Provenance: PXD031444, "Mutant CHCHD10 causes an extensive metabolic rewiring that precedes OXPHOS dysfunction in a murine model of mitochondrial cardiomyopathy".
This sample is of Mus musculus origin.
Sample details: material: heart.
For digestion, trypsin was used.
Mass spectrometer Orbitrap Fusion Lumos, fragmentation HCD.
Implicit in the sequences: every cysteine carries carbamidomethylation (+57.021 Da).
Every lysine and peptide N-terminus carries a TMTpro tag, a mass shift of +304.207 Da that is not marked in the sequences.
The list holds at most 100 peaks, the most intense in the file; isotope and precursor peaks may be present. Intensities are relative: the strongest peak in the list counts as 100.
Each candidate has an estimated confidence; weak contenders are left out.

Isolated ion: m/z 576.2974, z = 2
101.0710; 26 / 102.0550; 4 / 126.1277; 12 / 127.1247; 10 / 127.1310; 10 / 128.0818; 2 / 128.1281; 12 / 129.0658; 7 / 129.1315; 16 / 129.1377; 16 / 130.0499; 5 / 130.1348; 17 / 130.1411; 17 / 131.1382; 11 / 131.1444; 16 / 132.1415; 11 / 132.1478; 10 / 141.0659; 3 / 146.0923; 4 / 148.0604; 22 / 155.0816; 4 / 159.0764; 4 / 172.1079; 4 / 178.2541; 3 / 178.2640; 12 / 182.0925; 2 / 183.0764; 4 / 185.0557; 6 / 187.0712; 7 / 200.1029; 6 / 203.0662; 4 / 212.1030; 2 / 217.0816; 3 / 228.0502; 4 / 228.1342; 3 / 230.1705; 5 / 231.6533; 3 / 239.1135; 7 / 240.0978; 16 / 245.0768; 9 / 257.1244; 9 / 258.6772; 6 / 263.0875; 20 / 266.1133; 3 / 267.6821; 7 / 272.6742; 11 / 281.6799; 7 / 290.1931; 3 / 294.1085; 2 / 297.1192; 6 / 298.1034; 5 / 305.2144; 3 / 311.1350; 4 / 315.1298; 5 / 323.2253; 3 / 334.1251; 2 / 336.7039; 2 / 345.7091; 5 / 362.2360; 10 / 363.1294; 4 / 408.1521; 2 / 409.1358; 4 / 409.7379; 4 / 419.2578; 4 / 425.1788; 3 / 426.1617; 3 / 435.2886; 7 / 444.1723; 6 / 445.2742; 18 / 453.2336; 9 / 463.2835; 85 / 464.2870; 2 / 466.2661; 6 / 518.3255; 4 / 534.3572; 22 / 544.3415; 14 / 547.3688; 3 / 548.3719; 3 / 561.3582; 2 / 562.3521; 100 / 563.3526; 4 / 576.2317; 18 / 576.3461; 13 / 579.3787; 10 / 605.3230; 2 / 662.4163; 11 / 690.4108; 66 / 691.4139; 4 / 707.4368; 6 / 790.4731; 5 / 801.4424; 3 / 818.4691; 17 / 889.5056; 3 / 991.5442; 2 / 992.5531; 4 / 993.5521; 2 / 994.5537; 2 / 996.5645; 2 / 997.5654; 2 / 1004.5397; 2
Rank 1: GTVQQADE (0.99)
Modified residues: only the fixed ones | Formula: C41[13C]7H79N11[15N]2O19 | Mass error: +1.0 ppm | Matched intensity: 71% | Bonds covered: 7 of 7 | Order not shown by the fragments: none
Explained peaks: 101.0710 = imm Q, 102.0550 = imm E, 126.1277 = tag reporter, 127.1247 = tag reporter, 127.1310 = tag reporter, 128.1281 = tag reporter, 129.1315 = tag reporter, 129.1377 = tag reporter, 130.0499 = y1-18, 130.1348 = tag reporter, 130.1411 = tag reporter, 131.1382 = tag reporter, 131.1444 = tag reporter, 132.1415 = tag reporter, 132.1478 = tag reporter, 148.0604 = y1, 159.0764 = internal AD-28, 172.1079 = internal QA-28, 187.0712 = internal AD, 200.1029 = internal QA, 228.1342 = internal VQ, 245.0768 = y2-18, 257.1244 = internal QQ, 263.0875 = y2, 305.2144 = whole tag, 315.1298 = internal QAD, 334.1251 = y3, 362.2360 = b1, 435.2886 = a2, 444.1723 = y4-18, 445.2742 = b2-18, 463.2835 = b2, 464.2870 = b2 isotope, 534.3572 = a3, 544.3415 = b3-18, 562.3521 = b3, 563.3526 = b3 isotope, 662.4163 = a4, 690.4108 = b4, 691.4139 = b4 isotope, 790.4731 = a5, 801.4424 = b5-17, 818.4691 = b5, 889.5056 = b6, 1004.5397 = b7